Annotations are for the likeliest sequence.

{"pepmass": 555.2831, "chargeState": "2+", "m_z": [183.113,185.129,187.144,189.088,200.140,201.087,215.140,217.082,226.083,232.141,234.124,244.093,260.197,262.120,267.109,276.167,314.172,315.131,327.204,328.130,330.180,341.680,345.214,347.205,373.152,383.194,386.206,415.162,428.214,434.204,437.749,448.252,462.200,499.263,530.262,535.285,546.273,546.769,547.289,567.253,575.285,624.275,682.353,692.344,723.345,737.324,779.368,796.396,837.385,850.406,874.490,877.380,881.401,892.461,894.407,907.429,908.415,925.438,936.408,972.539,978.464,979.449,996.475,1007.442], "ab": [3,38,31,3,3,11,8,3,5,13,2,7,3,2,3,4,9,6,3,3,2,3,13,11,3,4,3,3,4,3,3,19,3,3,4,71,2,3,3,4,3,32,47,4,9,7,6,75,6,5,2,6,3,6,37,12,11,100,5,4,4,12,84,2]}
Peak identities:
276.167 y2 +TR
347.205 y3 +A
448.252 y4 +T
535.285 y5 +S
682.353 y6 +F
341.680 y6^2
796.396 y7 +N
925.438 y8 +E
996.475 y9 +A
185.129 b2 +IA
314.172 b3 +E
428.214 b4 +N
575.285 b5 +F
330.180 y3-NH3
779.368 y7-NH3
907.429 y8-H2O
908.415 y8-NH3
978.464 y9-H2O
979.449 y9-NH3
547.289 a5
546.273 precursor-H2O^2
546.769 precursor-NH3^2
189.088 internal ST
201.087 internal AE
226.083 internal EN-H2O
234.124 internal NF-CO
244.093 internal EN
262.120 internal NF
315.131 internal AEN
462.200 internal AENF
Shortlist:
1. IAENFSTATR, firm, 99%
Modified residues: none; Formula: C47H76N14O17; Explained intensity: 70%; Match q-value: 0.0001; Protein: Karyogamy protein KAR4 (KAR4, P25583); Residues whose order the peaks leave open: T9-R10

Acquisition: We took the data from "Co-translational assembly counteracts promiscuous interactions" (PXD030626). The analysed material came from Saccharomyces cerevisiae. Conditions of this sample: material: affinity pull-down eluate. The protease here was trypsin. Spectra from Orbitrap Fusion Lumos. Peaks come from MaxQuant's processed lists, in which most multiply charged fragments are given as 1+.